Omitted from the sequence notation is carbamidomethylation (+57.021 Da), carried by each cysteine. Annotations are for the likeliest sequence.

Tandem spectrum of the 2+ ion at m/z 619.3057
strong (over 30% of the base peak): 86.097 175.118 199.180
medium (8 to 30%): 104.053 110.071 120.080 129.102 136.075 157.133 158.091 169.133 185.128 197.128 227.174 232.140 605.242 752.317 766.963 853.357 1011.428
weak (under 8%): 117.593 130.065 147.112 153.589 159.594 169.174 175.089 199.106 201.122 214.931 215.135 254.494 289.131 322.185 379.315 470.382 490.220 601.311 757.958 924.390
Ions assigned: 86.097 imm. L/I, 120.080 imm. F, 158.091 y1-NH3, 175.118 y1, 199.180 a2, 201.122 internal-LS, 227.174 b2, 232.140 y2, 490.220 y4, 605.242 y5, 752.317 y6, 853.357 y7, 924.390 y8, 1011.428 y9
Proposed peptide: LLSATFDEEGR
Confidence in the match: firm, 99%
Modified residues: none | Calculated monoisotopic mass: 1236.5986 Da | Mass error: -1.4 ppm | Intensity explained: 58% | Bond coverage: 8 of 10 | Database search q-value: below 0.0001 | Organism: Nitrospira moscoviensis

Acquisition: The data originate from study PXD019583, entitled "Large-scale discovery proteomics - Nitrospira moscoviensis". This one is from Nitrospira moscoviensis. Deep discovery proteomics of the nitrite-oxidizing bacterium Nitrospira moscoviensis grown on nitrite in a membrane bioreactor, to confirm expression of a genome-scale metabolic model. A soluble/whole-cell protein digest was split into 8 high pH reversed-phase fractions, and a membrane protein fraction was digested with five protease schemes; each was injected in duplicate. Sample details: run type: fraction series; strain: M-1; genome: NZ_CP011801.1; material: cells; medium: NOB mineral salts medium with nitrite; setting: membrane bioreactor, steady state; extract: soluble protein fraction, high pH reversed-phase fractionated; fraction: high pH fraction 8. Proteolysis: trypsin. These spectra were measured on Q Exactive.